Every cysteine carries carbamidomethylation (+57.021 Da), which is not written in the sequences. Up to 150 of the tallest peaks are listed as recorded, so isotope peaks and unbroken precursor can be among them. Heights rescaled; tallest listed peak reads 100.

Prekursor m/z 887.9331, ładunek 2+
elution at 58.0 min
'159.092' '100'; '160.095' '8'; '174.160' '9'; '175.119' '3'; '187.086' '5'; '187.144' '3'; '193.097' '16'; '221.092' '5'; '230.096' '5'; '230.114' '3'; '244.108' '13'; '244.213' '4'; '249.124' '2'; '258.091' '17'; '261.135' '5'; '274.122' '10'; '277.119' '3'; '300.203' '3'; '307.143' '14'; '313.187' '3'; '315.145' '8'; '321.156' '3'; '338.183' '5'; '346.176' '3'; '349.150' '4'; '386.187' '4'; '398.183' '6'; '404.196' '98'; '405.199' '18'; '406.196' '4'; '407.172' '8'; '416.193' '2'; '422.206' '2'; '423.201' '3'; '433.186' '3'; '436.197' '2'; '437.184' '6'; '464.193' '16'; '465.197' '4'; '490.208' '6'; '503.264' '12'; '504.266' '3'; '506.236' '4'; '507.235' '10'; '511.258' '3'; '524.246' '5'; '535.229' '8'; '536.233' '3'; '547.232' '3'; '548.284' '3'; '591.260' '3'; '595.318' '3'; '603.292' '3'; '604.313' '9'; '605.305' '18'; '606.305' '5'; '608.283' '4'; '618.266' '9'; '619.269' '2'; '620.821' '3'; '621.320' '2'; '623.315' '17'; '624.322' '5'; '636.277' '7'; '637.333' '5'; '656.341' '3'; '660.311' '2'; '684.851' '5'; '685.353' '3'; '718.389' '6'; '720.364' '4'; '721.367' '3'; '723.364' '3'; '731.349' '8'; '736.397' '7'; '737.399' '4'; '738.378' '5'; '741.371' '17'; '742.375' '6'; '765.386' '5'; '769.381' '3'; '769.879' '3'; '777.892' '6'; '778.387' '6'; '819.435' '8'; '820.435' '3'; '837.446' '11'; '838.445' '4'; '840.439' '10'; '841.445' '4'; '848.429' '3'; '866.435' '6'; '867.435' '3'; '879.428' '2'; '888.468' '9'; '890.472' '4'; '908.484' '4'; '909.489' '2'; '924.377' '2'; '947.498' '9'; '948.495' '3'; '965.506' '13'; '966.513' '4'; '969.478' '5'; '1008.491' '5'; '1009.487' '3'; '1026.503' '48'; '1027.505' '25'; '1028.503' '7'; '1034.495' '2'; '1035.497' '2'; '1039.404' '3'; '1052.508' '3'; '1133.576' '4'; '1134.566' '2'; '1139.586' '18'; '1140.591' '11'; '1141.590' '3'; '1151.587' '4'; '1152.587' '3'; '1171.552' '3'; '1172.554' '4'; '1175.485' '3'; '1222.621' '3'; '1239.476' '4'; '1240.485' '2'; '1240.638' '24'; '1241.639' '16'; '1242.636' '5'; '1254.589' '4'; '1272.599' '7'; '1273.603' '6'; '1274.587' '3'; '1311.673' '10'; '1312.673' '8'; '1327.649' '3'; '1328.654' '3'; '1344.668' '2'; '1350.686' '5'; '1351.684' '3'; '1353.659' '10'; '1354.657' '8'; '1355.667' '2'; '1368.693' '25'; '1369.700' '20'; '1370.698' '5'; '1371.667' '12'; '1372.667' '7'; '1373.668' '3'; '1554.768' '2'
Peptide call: GYWGATIGEVHTVPCK
Confidence in the match: 0.99
Chemical formula: C80H119N21O23S
Precursor error: +0.5 ppm
Matched intensity: 71%
Bond coverage: 13 of 15
Order taken from the database: G1-Y2, C15-K16
What each peak is:
  159.092 imm W
  160.095 imm W isotope
  193.097 a2
  221.092 b2
  230.096 int PC-28
  230.114 int GAT
  244.108 int WG
  258.091 int PC
  307.143 y2
  315.145 int WGA
  338.183 int VHT
  386.187 y3-18
  404.196 y3
  405.199 y3 isotope
  407.172 b3
  416.193 int WGAT
  423.201 int GEVH
  436.197 a4
  464.193 b4
  465.197 b4 isotope
  503.264 y4
  504.266 y4 isotope
  507.235 a5
  535.229 b5
  536.233 b5 isotope
  604.313 y5
  608.283 a6
  618.266 b6-18
  619.269 b6-18 isotope
  620.821 y11^2
  621.320 y11^2 isotope
  636.277 b6
  656.341 y12^2
  684.851 y13^2
  685.353 y13^2 isotope
  723.364 y6-18
  731.349 b7-18
  741.371 y6
  742.375 y6 isotope
  769.381 y14-17^2
  769.879 y14-17^2 isotope
  777.892 y14^2
  778.387 y14^2 isotope
  840.439 y7
  841.445 y7 isotope
  969.478 y8
  1008.491 y9-18
  1009.487 y9-18 isotope
  1026.503 y9
  1027.505 y9 isotope
  1028.503 y9 2nd isotope
  1034.495 b10
  1035.497 b10 isotope
  1139.586 y10
  1140.591 y10 isotope
  1141.590 y10 2nd isotope
  1171.552 b11
  1172.554 b11 isotope
  1222.621 y11-18
  1240.638 y11
  1241.639 y11 isotope
  1242.636 y11 2nd isotope
  1254.589 b12-18
  1272.599 b12
  1273.603 b12 isotope
  1311.673 y12
  1312.673 y12 isotope
  1350.686 y13-18
  1351.684 y13-18 isotope
  1353.659 b13-18
  1354.657 b13-18 isotope
  1355.667 b13-18 2nd isotope
  1368.693 y13
  1369.700 y13 isotope
  1370.698 y13 2nd isotope
  1371.667 b13
  1372.667 b13 isotope
  1373.668 b13 2nd isotope
  1554.768 y14

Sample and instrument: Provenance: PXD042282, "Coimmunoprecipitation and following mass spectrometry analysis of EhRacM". The analysed material came from Entamoeba histolytica HM-1:IMSS. DSP crosslinking, anti-HA agarose immunoprecipitation, HA-peptide elution; SP3 cleanup, reduction/alkylation, on-bead trypsin digestion; nanoLC C18 reverse-phase, Orbitrap Fusion Lumos DDA with HCD; Mascot/Scaffold search. Conditions of this sample: strain: HM-1:IMSS; material: trophozoites; genotype: HA-EhRacM overexpression; treatment: DSP crosslinking; medium: BIS medium; extract: anti-HA co-immunoprecipitation eluate. Peptides were produced with trypsin as the protease. Acquired on Orbitrap Fusion Lumos.